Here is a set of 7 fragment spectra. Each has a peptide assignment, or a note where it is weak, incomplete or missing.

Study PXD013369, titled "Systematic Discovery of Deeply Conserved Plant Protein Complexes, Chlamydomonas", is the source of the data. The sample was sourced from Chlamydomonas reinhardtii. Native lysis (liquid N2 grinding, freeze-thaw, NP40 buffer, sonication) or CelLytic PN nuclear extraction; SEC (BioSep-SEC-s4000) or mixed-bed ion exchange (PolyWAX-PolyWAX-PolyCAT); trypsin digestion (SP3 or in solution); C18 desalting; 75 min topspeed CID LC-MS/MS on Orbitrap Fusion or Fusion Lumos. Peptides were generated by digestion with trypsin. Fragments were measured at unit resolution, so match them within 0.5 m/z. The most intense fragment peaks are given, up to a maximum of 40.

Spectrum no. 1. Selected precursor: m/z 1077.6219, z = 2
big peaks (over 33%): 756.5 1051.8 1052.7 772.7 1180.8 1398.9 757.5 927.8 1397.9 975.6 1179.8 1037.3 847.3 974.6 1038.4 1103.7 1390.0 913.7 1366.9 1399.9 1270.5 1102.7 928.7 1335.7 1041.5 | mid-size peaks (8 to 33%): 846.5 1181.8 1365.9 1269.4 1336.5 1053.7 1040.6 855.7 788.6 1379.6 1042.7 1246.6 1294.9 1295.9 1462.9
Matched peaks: 756.5 y7; 855.7 y8; 1051.8 y10; 1179.8 y12; 1294.9 y13; 1365.9 y14; 788.6 b7; 974.6 b9; 1102.7 b11; 1397.9 b14; 1295.9 y13 M+1
First choice: KFIQGTIADGAPVVPISAQLK via the M+1 peak
Reliability: 0.90
Mods: none
Calculated mass: 2152.2256 Da
Explained intensity: 29%

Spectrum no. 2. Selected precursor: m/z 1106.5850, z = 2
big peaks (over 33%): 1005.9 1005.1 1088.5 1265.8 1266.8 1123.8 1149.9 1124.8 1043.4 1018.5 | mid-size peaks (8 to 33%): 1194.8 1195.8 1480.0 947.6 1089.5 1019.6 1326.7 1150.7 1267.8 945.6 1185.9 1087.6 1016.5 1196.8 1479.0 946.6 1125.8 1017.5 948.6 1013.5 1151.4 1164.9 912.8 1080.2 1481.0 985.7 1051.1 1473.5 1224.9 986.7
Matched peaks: none
First choice: not identified

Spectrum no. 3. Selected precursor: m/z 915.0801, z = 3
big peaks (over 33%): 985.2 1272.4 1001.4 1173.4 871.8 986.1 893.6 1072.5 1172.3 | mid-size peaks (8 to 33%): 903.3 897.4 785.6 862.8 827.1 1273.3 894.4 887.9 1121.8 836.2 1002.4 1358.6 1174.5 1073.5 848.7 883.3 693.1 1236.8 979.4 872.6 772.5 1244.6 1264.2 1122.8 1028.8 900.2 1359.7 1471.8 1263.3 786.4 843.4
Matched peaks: 843.4 y6; 1001.4 y8; 1072.5 y9; 1173.4 y10; 1244.6 y11; 1358.6 y12; 1471.8 y13; 979.4 y17 2+; 1028.8 y18 2+; 1121.8 y20 2+; 1172.3 y21 2+; 1236.8 y22 2+; 1272.4 y23 2+; 848.7 y23 3+; 693.1 b13 2+; 785.6 b15 2+; 836.2 b16 2+; 871.8 b17 2+; 900.2 b18 2+; 1263.3 y23-H2O 2+; 897.4 b9-NH3; 827.1 b16-H2O 2+; 1002.4 y8 M+1; 1073.5 y9 M+1; 1174.5 y10 M+1; 1359.7 y12 M+1
First choice: AQAETGEVKGHYLNATAGTC[+57.0215]EEM[+15.9949]MK via the M+1 peak
Reliability: 0.50
Other contenders: AQAETGEVKGHYLNATAGTC[+57.0215]EEMM[+15.9949]K via the M+1 peak, probability 0.45

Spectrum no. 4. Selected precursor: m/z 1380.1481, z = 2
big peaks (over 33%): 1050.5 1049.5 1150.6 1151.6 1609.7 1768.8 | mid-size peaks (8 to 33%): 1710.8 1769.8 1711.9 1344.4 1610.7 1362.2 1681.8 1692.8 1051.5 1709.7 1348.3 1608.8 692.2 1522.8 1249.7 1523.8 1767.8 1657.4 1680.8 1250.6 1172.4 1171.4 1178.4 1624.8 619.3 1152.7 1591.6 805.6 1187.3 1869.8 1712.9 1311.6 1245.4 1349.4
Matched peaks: 619.3 y5; 805.6 y7; 1049.5 y9; 1150.6 y10; 1249.7 y11; 1522.8 y14; 1680.8 y16; 1767.8 y17; 1344.4 y25 2+; 692.2 b6; 1608.8 b16; 1709.7 b17; 1050.5 a10; 1681.8 a17; 1151.6 y10 M+1; 1250.6 y11 M+1; 1523.8 y14 M+1
First choice: ATM[+15.9949]VC[+57.0215]IPTTSGTGSEVTPFSVVTDER via the M+1 peak
Reliability: 0.90
Mods: oxidation on M3 and carbamidomethylation on C5
Calculated mass: 2757.2837 Da
Explained intensity: 54%

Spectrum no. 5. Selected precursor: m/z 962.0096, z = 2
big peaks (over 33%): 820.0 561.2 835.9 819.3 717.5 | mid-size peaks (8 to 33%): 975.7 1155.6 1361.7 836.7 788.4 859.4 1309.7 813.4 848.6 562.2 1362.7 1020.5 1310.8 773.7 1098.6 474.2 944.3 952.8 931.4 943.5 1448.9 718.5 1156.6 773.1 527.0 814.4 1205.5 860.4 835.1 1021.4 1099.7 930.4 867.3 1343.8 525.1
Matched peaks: 474.2 y4; 561.2 y5; 717.5 y7; 788.4 y8; 859.4 y9; 930.4 y10; 1098.6 y12; 1155.6 y13; 1309.7 y15; 813.4 y20 2+; 848.6 y21 2+; 1205.5 b16; 1361.7 b18; 952.8 precursor-H2O 2+; 562.2 y5 M+1; 718.5 y7 M+1; 860.4 y9 M+1; 1099.7 y12 M+1; 1156.6 y13 M+1; 1310.8 y15 M+1; 1362.7 b18 M+1
First choice: LLASGGGGPGGPAAAAGVSPTTR via the M+1 peak
Reliability: 0.99
Mods: none
Calculated mass: 1921.0017 Da
Explained intensity: 51%

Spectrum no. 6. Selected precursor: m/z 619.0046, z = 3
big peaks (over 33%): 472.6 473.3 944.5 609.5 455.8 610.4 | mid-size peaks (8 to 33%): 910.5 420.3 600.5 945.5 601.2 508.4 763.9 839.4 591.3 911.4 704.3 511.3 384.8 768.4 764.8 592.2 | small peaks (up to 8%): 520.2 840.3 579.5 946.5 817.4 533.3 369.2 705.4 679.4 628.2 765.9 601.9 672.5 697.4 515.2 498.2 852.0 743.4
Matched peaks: 369.2 y3; 511.3 y5; 944.5 y10; 508.4 y11 2+; 579.5 y13 2+; 697.4 b9; 768.4 b10; 384.8 b10 2+; 839.4 b11; 420.3 b11 2+; 910.5 b12; 455.8 b12 2+; 601.2 b15 2+; 672.5 b17 2+; 743.4 b19 2+; 679.4 b9-H2O; 911.4 b12 M+1; 945.5 y10 M+1
First choice: AAQAAAAAAAAAPPPAAAAPPR via the M+1 peak
Reliability: 0.90
Mods: none
Calculated mass: 1852.9908 Da
Explained intensity: 45%

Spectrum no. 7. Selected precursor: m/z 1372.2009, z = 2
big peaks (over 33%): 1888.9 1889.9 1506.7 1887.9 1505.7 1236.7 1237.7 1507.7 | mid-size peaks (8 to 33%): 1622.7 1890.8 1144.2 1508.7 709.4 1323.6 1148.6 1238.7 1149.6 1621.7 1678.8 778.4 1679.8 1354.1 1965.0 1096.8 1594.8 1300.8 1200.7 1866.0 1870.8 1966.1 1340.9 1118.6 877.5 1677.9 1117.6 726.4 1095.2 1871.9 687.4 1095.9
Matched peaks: 778.4 y6; 877.5 y7; 1148.6 y10; 1505.7 y13; 1677.9 y15; 1887.9 y17; 1144.2 y21 2+; 1200.7 y22 2+; 1300.8 y24 2+; 1594.8 b16; 1866.0 b19; 1965.0 b20; 1870.8 y17-NH3; 709.4 b8-H2O; 1678.8 y15 M+1; 1871.9 y17-NH3 M+1; 1966.1 b20 M+1
First choice: AALSIGN[+0.9840]VKPLGDMPEGTIVC[+57.0215]NVEEK via the M+1 peak
Reliability: 0.85
Other contenders: AALSIGNVKPLGDMPEGTIVC[+57.0215]NVEEK via the M+2 peak, probability 0.05
Mods: deamidation on N7 and carbamidomethylation on C21
Calculated mass: 2741.3616 Da
Explained intensity: 35%